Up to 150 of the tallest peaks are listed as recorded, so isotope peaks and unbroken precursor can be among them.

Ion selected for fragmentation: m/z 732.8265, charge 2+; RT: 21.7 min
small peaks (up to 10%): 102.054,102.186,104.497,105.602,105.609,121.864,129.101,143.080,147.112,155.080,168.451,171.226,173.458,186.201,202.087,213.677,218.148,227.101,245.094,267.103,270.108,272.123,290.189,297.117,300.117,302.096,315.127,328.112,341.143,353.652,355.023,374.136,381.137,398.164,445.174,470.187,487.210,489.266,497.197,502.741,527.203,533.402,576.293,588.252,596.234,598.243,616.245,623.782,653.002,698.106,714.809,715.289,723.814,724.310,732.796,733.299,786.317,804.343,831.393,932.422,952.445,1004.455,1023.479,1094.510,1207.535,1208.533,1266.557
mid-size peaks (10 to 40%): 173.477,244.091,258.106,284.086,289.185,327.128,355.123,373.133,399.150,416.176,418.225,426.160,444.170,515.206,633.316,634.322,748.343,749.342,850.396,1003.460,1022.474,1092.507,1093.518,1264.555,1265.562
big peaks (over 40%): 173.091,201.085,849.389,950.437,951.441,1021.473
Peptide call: EAGDAASAGDTDEKK
Match confidence: moderate
Precursor neutral mass: 1463.638 Da
Labelled peaks: 950.437 -> y9, 1021.473 -> y10, 201.085 -> b2, 173.091 -> a2, 951.441 -> y9+i, 1022.474 -> y10+i, 373.133 -> b4, 1264.555 -> y13, 1092.507 -> y11, 355.123 -> b4-H2O, 444.170 -> b5, 244.091 -> internal-AGD, 258.106 -> b3, 426.160 -> b5-H2O, 1093.518 -> y11+i, 1265.562 -> y13+i, 515.206 -> b6, 416.176 -> a5, 1003.460 -> y10-H2O, 147.112 -> y1, 1207.535 -> y12, 952.445 -> y9+2i, 315.127 -> internal-AGDA, 623.782 -> y13-H2O(2+), 932.422 -> y9-H2O, 487.210 -> a6, 102.054 -> a1, 1023.479 -> y10+2i, 723.814 -> prec-H2O(2+), 202.087 -> b2+i, 1004.455 -> y10-H2O+i, 724.310 -> prec-H2O(2+)+i, 1266.557 -> y13+2i, 1208.533 -> y12+i, 143.080 -> internal-AA, 497.197 -> b6-H2O, 445.174 -> b5+i, 374.136 -> b4+i, 129.101 -> y1-H2O, 245.094 -> internal-AGD+i

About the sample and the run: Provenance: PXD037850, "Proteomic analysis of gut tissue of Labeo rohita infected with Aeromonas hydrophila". Origin (species): Labeo rohita. Sample conditions: material: intestine tissue; treatment: vehicle (PBS injection); time: 48 hours post infection. Enzyme: trypsin. Precursors were fragmented using HCD; instrument: Orbitrap Fusion.